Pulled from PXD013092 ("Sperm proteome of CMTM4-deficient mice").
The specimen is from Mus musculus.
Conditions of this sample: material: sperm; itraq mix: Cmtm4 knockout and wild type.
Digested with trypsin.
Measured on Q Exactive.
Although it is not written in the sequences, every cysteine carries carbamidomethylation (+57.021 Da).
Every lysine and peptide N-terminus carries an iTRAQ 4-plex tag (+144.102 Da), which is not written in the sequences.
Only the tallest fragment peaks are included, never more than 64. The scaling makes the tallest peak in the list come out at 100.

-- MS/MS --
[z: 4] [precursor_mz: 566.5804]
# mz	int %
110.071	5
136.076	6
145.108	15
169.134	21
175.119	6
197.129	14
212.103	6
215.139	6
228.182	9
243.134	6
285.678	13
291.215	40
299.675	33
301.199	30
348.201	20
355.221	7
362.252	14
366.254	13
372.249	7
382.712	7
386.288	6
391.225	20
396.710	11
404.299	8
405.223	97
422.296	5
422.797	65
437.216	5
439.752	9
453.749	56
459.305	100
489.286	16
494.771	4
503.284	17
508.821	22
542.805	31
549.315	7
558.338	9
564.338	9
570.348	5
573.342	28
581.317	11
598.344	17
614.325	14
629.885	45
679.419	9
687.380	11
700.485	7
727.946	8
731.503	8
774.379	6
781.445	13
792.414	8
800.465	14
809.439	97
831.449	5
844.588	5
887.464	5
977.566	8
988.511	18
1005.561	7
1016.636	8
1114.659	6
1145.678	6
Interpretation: ARPEPNPVIEGDLKPAK [high]
Mods: only the fixed ones | Calculated monoisotopic mass: 2262.3061 Da | Precursor error: -6.0 ppm | Intensity explained: 77% | From protein: NADH dehydrogenase [ubiquinone] 1 alpha subcomplex subunit 8 (Ndufa8, Q9DCJ5) | Observed mass: 2262.292 Da | Order taken from the database: A1-R2, P3-E4, G11-D12
Interpreted peaks: 145.108 (cleaved tag), 169.134 (internal-PV-CO), 197.129 (internal-PV), 212.103 (internal-PN), 215.139 (internal-IE-CO), 243.134 (internal-IE), 291.215 (y1), 299.675 (b4++), 348.201 (b5++), 355.221 (b2-NH3), 362.252 (y2), 366.254 (y4++), 372.249 (b2), 386.288 (internal-LK), 396.710 (b6-NH3++), 405.223 (b6++), 422.797 (y5++), 453.749 (b7++), 459.305 (y3), 494.771 (b8-NH3++), 503.284 (b8++), 508.821 (y7++), 558.338 (internal-GDLK), 564.338 (y8-H2O++), 570.348 (a4), 573.342 (y8++), 581.317 (b4-NH3), 598.344 (b4), 629.885 (y9++), 679.419 (y10++), 727.946 (y11++), 731.503 (y4), 781.445 (a6), 792.414 (b6-NH3), 809.439 (b6), 844.588 (y5), 977.566 (a8), 1005.561 (b8), 1016.636 (y7), 1145.678 (y8)